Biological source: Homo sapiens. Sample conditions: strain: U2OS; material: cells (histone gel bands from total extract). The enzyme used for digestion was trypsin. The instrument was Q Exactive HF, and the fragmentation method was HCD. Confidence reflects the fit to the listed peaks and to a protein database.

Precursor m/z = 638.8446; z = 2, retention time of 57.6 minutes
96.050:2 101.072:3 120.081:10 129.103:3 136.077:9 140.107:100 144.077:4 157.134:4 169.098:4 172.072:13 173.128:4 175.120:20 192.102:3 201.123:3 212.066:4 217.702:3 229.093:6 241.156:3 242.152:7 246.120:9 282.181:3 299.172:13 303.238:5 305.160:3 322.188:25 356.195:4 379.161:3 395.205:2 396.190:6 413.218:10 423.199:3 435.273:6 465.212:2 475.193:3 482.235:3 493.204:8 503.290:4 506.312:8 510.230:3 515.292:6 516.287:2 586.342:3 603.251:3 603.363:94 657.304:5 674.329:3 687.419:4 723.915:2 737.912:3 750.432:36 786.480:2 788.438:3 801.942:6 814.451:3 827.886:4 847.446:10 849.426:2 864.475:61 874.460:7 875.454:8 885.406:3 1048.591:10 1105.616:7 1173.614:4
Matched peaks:
120.081 → immonium F
144.077 → a2
169.098 → int. PA
172.072 → b2
175.120 → y1
212.066 → b3-NH3
229.093 → b3
242.152 → int. GK(+56.03)
282.181 → int. PAI
299.172 → int. K(+56.03)N
305.160 → y2-NH3
322.188 → y2
356.195 → int. GK(+56.03)N
395.205 → b4-H2O
396.190 → b4-NH3
413.218 → b4
435.273 → y3
506.312 → y4
510.230 → b5-NH3
516.287 → y8-NH3++
586.342 → y5-NH3
603.363 → y5
657.304 → b6-NH3
674.329 → b6
750.432 → y6
847.446 → y7-NH3
864.475 → y7
1048.591 → y8
1105.616 → y9
Peptide matches: {"NGGK(+56.03)NFPAIFR": "90%"}
Error: +1.8 ppm
Explained intensity: 62%
Protein: tRNA (guanine-N(7)-)-methyltransferase (METTL1, Q9UBP6)
Protein positions: 247-257
Organism: Homo sapiens
Precursor neutral mass: 1275.675 Da